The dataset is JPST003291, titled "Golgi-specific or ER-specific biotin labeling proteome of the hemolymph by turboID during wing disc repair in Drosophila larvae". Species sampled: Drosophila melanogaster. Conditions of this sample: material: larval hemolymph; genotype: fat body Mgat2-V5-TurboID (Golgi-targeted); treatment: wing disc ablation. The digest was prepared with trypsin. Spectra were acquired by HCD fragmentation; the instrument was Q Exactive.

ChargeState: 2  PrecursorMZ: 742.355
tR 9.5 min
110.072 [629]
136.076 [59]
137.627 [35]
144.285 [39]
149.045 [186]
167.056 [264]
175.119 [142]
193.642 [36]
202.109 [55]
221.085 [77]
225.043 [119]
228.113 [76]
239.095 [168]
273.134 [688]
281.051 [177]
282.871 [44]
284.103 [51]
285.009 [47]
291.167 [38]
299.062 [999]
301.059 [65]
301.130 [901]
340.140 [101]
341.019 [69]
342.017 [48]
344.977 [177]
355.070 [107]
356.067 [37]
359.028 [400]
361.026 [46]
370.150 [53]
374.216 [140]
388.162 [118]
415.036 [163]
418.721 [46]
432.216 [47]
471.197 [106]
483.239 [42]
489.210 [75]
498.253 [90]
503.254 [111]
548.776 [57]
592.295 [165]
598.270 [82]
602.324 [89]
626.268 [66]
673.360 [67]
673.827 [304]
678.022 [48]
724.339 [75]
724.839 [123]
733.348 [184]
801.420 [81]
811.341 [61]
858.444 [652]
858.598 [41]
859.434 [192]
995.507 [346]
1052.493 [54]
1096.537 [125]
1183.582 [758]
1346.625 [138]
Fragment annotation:
mz,ion
110.072,Imm-H
136.076,Imm-Y
175.119,y1
273.134,a2
301.130,b2
370.150,b3-18
374.216,y3
388.162,b3
471.197,b4-18
489.210,b4
498.253,y9^2+
503.254,y4
548.776,y10^2+
592.295,y11^2+
598.270,a5
602.324,y5
626.268,b5
673.360,y6
673.827,y12^2+
733.348,p-18^2+
801.420,y7
811.341,b7
858.444,y8
995.507,y9
1096.537,y10
1183.582,y11
Putative peptide: HYSTHGQAVEQAR
Confidence: 99%
Modified residues: none; Calculated monoisotopic mass: 1482.6964 Da; Matched intensity: 58%; Cleavages seen: 11 of 12; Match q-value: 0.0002; Protein: Fondue, isoform B (fon, Q9VIX7); Residues: 34-46; Protein's organism: Drosophila melanogaster; Observed mass: 1482.695 Da; Order not shown by the fragments: Q11-A12